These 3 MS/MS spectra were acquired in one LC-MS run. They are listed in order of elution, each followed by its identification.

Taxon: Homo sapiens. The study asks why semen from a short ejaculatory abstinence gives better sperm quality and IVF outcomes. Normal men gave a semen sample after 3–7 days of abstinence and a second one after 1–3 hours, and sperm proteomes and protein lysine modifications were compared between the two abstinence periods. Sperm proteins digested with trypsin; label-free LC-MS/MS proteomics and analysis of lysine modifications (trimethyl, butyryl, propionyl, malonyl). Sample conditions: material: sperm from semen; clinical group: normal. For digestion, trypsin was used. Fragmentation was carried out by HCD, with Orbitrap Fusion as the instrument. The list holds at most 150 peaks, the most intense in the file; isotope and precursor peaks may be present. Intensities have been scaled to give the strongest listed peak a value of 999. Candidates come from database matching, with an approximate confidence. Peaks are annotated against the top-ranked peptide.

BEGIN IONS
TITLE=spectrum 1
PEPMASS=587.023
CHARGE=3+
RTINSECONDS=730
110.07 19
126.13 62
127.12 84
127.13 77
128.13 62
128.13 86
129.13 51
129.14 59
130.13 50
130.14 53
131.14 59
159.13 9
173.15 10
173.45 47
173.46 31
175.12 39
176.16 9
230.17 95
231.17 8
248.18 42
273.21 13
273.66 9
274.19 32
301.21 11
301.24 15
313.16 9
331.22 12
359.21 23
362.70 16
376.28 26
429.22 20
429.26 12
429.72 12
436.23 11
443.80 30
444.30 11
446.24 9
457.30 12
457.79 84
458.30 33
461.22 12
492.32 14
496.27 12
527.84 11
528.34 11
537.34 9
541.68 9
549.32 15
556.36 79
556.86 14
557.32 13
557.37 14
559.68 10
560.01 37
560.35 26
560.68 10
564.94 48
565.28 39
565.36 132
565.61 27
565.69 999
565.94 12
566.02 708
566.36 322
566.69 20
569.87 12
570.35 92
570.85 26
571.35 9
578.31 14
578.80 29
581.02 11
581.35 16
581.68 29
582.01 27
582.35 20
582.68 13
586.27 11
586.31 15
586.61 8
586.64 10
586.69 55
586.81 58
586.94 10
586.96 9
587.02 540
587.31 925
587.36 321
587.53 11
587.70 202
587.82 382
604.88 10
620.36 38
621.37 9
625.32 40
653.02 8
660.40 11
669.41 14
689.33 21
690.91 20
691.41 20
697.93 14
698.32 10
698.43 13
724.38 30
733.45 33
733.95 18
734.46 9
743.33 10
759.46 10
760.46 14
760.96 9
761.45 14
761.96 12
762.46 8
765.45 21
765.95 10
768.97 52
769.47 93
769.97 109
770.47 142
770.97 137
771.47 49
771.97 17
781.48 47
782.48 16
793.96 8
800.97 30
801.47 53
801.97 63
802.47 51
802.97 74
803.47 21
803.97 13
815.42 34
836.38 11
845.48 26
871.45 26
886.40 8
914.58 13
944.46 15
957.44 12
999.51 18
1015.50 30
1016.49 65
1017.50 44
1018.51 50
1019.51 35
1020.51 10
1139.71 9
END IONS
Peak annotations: 376.28 [y1 +K[TMT6plex]]; 620.36 [y3 +PM[Oxidation]]; 845.48 [y5 +PQ]; 301.21 [b1 +[TMT6plex]-A]; 429.26 [b2 +Q]; 557.32 [b3 +Q]; 914.58 [b4 +K[TMT6plex]]; 457.79 [b4^2]; 570.35 [b6^2 +PQ]; 556.36 [y3-64]; 781.48 [y5-64]; 273.21 [a1]; 565.69 [precursor-64^3]; 581.02 [precursor-18^3]; 581.35 [precursor-17^3]; 587.02 [precursor^3]; 230.17 [cleaved tag]; 126.13 [reporter ion]; 127.12 [reporter ion]; 127.13 [reporter ion]; 128.13 [reporter ion]; 128.13 [reporter ion]; 129.13 [reporter ion]; 129.14 [reporter ion]; 130.13 [reporter ion]; 130.14 [reporter ion]; 131.14 [reporter ion]; 231.17 [cleaved tag+i]; 458.30 [b4^2+i]; 557.37 [y3-64+i]; 566.02 [precursor-64^3+i]; 566.36 [precursor-64^3+2i]; 566.69 [precursor-64^3+3i]; 570.85 [b6^2+i]; 571.35 [b6^2+2i]; 581.68 [precursor-17^3+i]; 582.01 [precursor-17^3+2i]; 582.35 [precursor-17^3+3i]; 587.36 [precursor^3+i]; 587.70 [precursor^3+2i]; 621.37 [y3+i]; 782.48 [y5-64+i]
Top candidate: [TMT6plex]-AQQK[TMT6plex]PQPM[Oxidation]K[TMT6plex] (fairly high, 90%)
PTMs: a TMT 6/10/11-plex tag on the N-terminus, a TMT 6/10/11-plex tag on K4, oxidation on M8 and a TMT 6/10/11-plex tag on K9; Calculated mass: 1758.0431 Da
Further peaks fit a co-eluting peptide: [TMT6plex]-EHEVFQR/2 at m/z 587.31, with 175.12 [y1]; 496.27 [b2]; 549.32 [y4]; 625.32 [b3]; 724.38 [b4]; 815.42 [y6]; 871.45 [b5]; 999.51 [b6]

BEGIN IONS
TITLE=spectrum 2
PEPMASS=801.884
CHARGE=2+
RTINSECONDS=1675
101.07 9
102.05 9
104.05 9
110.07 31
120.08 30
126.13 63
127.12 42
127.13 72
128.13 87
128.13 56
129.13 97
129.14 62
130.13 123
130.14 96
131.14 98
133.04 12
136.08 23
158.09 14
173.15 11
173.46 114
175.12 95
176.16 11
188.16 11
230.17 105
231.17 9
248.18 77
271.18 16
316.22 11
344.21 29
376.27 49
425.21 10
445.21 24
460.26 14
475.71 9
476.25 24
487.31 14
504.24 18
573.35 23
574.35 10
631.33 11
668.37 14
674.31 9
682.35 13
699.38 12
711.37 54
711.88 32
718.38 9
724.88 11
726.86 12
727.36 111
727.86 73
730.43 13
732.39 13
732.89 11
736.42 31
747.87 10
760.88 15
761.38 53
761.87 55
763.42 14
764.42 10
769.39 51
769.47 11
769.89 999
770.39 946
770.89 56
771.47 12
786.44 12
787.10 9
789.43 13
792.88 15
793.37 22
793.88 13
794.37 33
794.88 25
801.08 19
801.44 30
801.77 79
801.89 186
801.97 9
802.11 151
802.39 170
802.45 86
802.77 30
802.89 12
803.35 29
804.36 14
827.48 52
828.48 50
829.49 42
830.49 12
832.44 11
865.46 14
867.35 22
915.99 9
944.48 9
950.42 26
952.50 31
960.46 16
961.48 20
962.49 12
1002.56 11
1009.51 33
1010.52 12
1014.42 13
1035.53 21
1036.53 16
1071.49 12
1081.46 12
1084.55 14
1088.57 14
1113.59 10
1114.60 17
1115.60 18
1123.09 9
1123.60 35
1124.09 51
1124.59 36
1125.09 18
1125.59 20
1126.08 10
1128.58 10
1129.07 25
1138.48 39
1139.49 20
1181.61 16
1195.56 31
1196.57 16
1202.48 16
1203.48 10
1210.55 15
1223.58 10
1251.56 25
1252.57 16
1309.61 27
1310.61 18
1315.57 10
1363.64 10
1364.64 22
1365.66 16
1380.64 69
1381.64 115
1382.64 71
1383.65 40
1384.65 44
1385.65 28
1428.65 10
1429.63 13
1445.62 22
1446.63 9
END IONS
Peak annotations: 175.12 [y1 +R]; 736.42 [y6]; 865.46 [y7 +E]; 952.50 [y8 +S]; 344.21 [b1 +[TMT6plex]-N]; 504.24 [b2 +C[Carbamidomethyl]]; 867.35 [b5 +M[Oxidation]SE]; 1014.42 [b6 +F]; 1202.48 [b8 +MG]; 1315.57 [b9 +L]; 1428.65 [b10 +I]; 158.09 [y1-17]; 271.18 [y2-17]; 1035.53 [y9-64]; 1195.56 [y10-64]; 674.31 [b4-64]; 803.35 [b5-64]; 950.42 [b6-64]; 1081.46 [b7-64]; 1138.48 [b8-64]; 316.22 [a1]; 476.25 [a2]; 769.89 [precursor-64^2]; 792.88 [precursor-18^2]; 793.37 [precursor-17^2]; 801.89 [precursor^2]; 102.05 [E immonium]; 104.05 [M immonium]; 120.08 [F immonium]; 133.04 [C(cam) immonium]; 230.17 [cleaved tag]; 126.13 [reporter ion]; 127.12 [reporter ion]; 127.13 [reporter ion]; 128.13 [reporter ion]; 128.13 [reporter ion]; 129.13 [reporter ion]; 129.14 [reporter ion]; 130.13 [reporter ion]; 130.14 [reporter ion]; 131.14 [reporter ion]; 231.17 [cleaved tag+i]; 770.39 [precursor-64^2+i]; 770.89 [precursor-64^2+2i]; 793.88 [precursor-17^2+i]; 802.39 [precursor^2+i]; 802.89 [precursor^2+2i]; 804.36 [b5-64+i]; 1036.53 [y9-64+i]; 1139.49 [b8-64+i]; 1196.57 [y10-64+i]; 1203.48 [b8+i]
Top candidate: [TMT6plex]-NC[Carbamidomethyl]M[Oxidation]SEFMGLIR (fairly high, 90%)
PTMs: a TMT 6/10/11-plex tag on the N-terminus, carbamidomethylation on C2 and oxidation on M3; Calculated mass: 1601.7567 Da

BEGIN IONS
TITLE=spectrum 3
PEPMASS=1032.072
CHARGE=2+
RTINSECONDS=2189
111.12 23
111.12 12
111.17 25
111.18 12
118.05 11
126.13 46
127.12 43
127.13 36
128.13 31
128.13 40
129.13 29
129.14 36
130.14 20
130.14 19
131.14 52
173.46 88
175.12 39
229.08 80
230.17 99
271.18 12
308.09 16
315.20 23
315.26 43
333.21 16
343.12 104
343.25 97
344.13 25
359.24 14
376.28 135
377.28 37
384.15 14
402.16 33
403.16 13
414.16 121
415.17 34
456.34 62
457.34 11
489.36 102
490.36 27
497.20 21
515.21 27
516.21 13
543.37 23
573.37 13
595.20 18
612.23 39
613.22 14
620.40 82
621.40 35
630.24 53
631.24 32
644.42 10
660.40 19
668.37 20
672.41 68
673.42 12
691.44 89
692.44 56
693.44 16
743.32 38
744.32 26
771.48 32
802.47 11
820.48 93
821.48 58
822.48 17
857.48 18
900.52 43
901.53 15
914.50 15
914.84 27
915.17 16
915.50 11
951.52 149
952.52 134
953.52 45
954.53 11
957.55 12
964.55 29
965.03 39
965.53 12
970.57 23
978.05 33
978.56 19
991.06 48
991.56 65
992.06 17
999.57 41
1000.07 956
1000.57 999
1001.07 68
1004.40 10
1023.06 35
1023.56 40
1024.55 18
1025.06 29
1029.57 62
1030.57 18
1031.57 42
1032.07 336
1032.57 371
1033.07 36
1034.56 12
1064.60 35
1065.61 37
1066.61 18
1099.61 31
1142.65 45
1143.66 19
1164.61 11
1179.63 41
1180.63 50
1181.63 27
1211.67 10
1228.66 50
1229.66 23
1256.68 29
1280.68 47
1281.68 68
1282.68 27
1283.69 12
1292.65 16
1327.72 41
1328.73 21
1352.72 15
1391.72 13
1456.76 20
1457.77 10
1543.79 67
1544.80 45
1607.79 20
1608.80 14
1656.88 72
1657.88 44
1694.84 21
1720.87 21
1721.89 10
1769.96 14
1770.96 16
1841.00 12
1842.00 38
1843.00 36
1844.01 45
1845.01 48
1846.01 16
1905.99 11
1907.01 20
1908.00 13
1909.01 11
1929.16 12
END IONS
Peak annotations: 175.12 [y1 +R]; 359.24 [y3 +AL]; 573.37 [y5 +LT]; 660.40 [y6 +S]; 1034.56 [y9 +LNM[Oxidation]]; 1292.65 [y11 +EE]; 1391.72 [y12 +V]; 1607.79 [y14 +SE]; 1720.87 [y15 +L]; 343.25 [b1 +[TMT6plex]-L]; 456.34 [b2 +L]; 543.37 [b3 +S]; 672.41 [b4 +E]; 771.48 [b5 +V]; 900.52 [b6 +E]; 1029.57 [b7 +E]; 1142.65 [b8 +L]; 1256.68 [b9 +N]; 271.18 [y2-17]; 857.48 [y8-64]; 970.57 [y9-64]; 1099.61 [y10-64]; 1327.72 [y12-64]; 1456.76 [y13-64]; 1543.79 [y14-64]; 1656.88 [y15-64]; 315.26 [a1]; 644.42 [a4]; 1000.07 [precursor-64^2]; 1023.06 [precursor-18^2]; 1032.07 [precursor^2]; 230.17 [cleaved tag]; 126.13 [reporter ion]; 127.12 [reporter ion]; 127.13 [reporter ion]; 128.13 [reporter ion]; 128.13 [reporter ion]; 129.13 [reporter ion]; 129.14 [reporter ion]; 130.14 [reporter ion]; 130.14 [reporter ion]; 131.14 [reporter ion]; 457.34 [b2+i]; 673.42 [b4+i]; 901.53 [b6+i]; 1000.57 [precursor-64^2+i]; 1001.07 [precursor-64^2+2i]; 1023.56 [precursor-18^2+i]; 1030.57 [b7+i]; 1032.57 [precursor^2+i]; 1033.07 [precursor^2+2i]; 1143.66 [b8+i]; 1328.73 [y12-64+i]; 1457.77 [y13-64+i]; 1544.80 [y14-64+i]; 1608.80 [y14+i]; 1657.88 [y15-64+i]; 1721.89 [y15+i]
Top candidate: [TMT6plex]-LLSEVEELNM[Oxidation]SLTALR (fairly high, 90%)
PTMs: a TMT 6/10/11-plex tag on the N-terminus and oxidation on M10; Calculated mass: 2062.1183 Da